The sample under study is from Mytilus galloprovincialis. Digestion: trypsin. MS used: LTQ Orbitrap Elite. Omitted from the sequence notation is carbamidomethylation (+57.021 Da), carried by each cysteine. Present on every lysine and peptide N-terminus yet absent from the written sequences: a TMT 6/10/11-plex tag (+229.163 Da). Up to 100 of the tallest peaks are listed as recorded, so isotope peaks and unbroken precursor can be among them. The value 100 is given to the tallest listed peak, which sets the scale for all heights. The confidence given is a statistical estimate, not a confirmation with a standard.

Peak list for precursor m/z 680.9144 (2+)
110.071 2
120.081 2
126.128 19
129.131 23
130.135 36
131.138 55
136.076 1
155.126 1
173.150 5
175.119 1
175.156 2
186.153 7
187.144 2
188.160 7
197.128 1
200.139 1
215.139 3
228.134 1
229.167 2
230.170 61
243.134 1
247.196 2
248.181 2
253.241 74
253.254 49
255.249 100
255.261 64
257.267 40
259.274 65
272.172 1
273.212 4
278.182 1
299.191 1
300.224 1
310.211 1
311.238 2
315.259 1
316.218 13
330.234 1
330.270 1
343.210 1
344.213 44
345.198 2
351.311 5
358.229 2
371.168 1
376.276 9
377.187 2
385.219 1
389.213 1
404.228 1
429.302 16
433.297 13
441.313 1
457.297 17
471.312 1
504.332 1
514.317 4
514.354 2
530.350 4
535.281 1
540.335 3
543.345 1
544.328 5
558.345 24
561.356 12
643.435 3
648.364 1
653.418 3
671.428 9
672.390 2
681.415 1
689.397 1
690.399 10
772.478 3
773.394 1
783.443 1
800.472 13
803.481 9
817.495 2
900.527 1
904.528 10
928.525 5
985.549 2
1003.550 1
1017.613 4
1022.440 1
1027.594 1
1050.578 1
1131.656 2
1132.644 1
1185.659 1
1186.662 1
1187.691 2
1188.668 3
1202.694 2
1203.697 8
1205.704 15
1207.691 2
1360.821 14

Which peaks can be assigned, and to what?
m/z 126.128: tag reporter
m/z 129.131: tag reporter
m/z 130.135: tag reporter
m/z 131.138: tag reporter
m/z 230.170: tag ion
m/z 316.218: a1
m/z 344.213: b1
m/z 376.276: y1
m/z 429.302: a2
m/z 433.297: y2
m/z 457.297: b2
m/z 530.350: a3
m/z 540.335: b3-H2O
m/z 543.345: y3-H2O
m/z 544.328: y3-NH3
m/z 558.345: b3
m/z 561.356: y3
m/z 643.435: a4
m/z 653.418: b4-H2O
m/z 671.428: b4
m/z 672.390: y4-H2O
m/z 690.399: y4
m/z 772.478: a5
m/z 783.443: b5-NH3
m/z 800.472: b5
m/z 803.481: y5
m/z 904.528: y6
m/z 928.525: b6
m/z 985.549: b7
m/z 1017.613: y7
m/z 1360.821: precursor

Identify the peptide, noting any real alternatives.
NITLEQGK [firm, 99%]

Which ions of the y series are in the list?
y1, y2, y3, y4, y5, y6 and y7.

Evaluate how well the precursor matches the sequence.
m/z (calc) = 680.9137; error = +1.1 ppm.

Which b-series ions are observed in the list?
b1, b2, b3, b4, b5, b6 and b7.

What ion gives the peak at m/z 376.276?
The ion y1 gives the peak at m/z 376.276; it corresponds to the last residue (K), charge 1+.